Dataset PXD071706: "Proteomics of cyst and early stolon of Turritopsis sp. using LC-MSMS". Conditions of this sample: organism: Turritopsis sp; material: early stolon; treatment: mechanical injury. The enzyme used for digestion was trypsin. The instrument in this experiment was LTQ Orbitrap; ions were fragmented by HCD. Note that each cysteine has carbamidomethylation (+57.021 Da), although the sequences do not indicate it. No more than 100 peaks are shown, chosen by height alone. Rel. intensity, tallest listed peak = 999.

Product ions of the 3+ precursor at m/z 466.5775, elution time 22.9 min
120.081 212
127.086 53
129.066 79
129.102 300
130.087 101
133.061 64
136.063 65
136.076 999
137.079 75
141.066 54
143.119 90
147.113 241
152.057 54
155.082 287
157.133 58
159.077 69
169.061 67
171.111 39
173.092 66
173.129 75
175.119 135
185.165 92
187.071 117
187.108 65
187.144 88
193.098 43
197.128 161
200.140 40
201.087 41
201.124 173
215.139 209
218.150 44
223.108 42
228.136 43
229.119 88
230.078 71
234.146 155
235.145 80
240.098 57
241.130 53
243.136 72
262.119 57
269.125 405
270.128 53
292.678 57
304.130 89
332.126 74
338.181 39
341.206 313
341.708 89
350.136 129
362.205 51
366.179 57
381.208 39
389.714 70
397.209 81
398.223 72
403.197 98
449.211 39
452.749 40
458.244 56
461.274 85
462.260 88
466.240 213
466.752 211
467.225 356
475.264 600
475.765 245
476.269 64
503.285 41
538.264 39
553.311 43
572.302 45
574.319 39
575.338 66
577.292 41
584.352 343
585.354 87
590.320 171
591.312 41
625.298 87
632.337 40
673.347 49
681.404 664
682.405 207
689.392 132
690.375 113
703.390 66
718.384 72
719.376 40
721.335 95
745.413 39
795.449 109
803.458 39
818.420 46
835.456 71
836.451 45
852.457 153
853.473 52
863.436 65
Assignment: EGYVPGNPPSRPK
Assignment confidence: near certain, 99%
Modified residues: none; Formula: C62H96N18O19; Calculated monoisotopic mass: 1396.7099 Da; Mass error: +0.5 ppm; Matched intensity: 55%; Bond coverage: 8 of 12; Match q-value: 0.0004; Observed mass: 1396.711 Da
Ion assignments: 147.11 y1, 584.35 y5, 292.68 y5^2, 681.40 y6, 341.21 y6^2, 795.45 y7, 398.22 y7^2, 852.46 y8, 475.26 y9^2, 187.07 b2, 350.14 b3, 449.21 b4, 129.10 y1-H2O, 130.09 y1-NH3, 235.15 y4-H2O^2, 389.71 y7-NH3^2, 835.46 y8-NH3, 169.06 b2-H2O, 332.13 b3-H2O, 159.08 a2, 127.09 int. PG-CO, 155.08 int. PG, 197.13 int. VP, 269.13 int. PGN, 366.18 int. PGNP, 136.08 Imm-Y, 137.08 Imm-Y+i, 270.13 int. PGN+i, 341.71 y6^2+i, 475.77 y9^2+i, 476.27 y9^2+2i, 585.35 y5+i, 682.41 y6+i